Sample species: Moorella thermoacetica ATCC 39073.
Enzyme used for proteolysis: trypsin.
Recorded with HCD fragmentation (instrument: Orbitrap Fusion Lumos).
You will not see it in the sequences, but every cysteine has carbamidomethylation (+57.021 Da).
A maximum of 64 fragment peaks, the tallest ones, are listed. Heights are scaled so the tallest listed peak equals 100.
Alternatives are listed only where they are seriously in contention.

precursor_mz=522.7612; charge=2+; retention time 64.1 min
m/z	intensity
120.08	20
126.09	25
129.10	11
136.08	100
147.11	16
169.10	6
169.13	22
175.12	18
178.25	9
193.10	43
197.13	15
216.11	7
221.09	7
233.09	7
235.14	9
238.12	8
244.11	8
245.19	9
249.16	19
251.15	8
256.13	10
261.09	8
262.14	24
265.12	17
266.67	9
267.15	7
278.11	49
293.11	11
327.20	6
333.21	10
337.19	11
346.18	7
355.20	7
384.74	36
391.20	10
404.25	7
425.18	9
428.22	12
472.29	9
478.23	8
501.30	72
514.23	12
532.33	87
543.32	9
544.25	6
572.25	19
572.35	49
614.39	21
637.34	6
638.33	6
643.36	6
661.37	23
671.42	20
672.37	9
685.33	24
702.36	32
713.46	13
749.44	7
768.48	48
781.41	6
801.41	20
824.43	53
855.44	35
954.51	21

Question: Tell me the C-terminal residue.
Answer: Arginine [R].

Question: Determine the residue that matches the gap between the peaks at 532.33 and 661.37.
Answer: The residue matching the gap of 129.04 is glutamate (E), residue mass 129.04.

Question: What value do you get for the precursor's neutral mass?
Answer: It is 1043.508 Da, since (m/z − 1.00728) × 2 gives that value.

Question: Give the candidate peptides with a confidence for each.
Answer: GYYEPFIR
Reliability: confident

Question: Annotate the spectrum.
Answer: {"175.12": "y1", "532.33": "y4", "266.67": "y4²⁺", "661.37": "y5", "824.43": "y6", "221.09": "b2", "643.36": "y5-H2O", "193.10": "a2", "120.08": "imm. F", "136.08": "imm. Y"}

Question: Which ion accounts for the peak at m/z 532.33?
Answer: The ion at m/z 532.33 is y4, corresponding to the last 4 residues (PFIR), charge 1+.